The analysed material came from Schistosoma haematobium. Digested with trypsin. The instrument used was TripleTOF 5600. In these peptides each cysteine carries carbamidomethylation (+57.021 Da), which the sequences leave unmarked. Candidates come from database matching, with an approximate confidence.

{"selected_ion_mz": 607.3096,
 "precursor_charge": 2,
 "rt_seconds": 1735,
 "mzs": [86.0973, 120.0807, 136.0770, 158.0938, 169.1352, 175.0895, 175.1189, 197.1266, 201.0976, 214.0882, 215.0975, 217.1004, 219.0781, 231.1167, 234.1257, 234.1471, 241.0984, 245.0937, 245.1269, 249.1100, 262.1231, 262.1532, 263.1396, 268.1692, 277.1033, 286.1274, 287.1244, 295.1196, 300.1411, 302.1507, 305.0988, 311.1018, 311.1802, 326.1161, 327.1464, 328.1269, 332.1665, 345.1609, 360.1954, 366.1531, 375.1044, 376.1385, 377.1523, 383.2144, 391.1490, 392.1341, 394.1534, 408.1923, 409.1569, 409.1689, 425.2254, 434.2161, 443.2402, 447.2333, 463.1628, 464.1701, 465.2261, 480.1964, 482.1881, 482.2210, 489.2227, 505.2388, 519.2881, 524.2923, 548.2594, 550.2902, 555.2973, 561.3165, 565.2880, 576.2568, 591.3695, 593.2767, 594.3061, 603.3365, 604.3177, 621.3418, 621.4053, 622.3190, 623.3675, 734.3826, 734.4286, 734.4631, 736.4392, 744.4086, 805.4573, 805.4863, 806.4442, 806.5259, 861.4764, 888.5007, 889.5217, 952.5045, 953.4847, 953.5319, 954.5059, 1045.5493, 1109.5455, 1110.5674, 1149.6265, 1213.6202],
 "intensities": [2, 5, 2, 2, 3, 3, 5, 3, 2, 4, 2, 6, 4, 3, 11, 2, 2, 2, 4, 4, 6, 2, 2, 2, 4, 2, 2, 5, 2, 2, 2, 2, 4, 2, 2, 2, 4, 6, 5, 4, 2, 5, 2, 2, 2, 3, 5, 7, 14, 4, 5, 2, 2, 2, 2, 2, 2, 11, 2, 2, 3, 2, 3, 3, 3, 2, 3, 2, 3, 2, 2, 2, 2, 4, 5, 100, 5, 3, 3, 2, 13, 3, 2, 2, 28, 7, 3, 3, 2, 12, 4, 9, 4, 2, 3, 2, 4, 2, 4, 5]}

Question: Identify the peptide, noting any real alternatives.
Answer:
1. NFM[+15.9949]AIPVYSR - high

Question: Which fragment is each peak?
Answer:
y1 +R: 175.12
y2 +S: 262.15
y3 +Y: 425.23
y4 +V: 524.29
y5 +P: 621.34
y5++: 311.18
y6 +I: 734.43
y7 +A: 805.46
y8 +M[+15.9949]: 952.50
y9++ +F: 550.29
b2 +NF: 262.12
b3 +M[+15.9949]: 409.16
b4 +A: 480.20
b5 +I: 593.28
y1-NH3: 158.09
y2-NH3: 245.13
y3-NH3: 408.19
y5-H2O: 603.34
y5-NH3: 604.32
y8-CH4SO: 888.50
b2-NH3: 245.09
b3-CH4SO: 345.16
b3-H2O: 391.15
b3-NH3: 392.13
b4-NH3: 463.16
b5-NH3: 576.26
a2: 234.13
a5: 565.29
p: 1213.62
int. VY: 263.14
int. M[+15.9949]AI: 332.17
int. PVY: 360.20
int. FM[+15.9949]A: 366.15
Imm-L/I: 86.10
Imm-F: 120.08
Imm-Y: 136.08

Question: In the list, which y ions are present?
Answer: y1, y2, y3, y4, y5, y6, y7, y8 and y9.

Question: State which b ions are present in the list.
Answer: b2, b3, b4 and b5.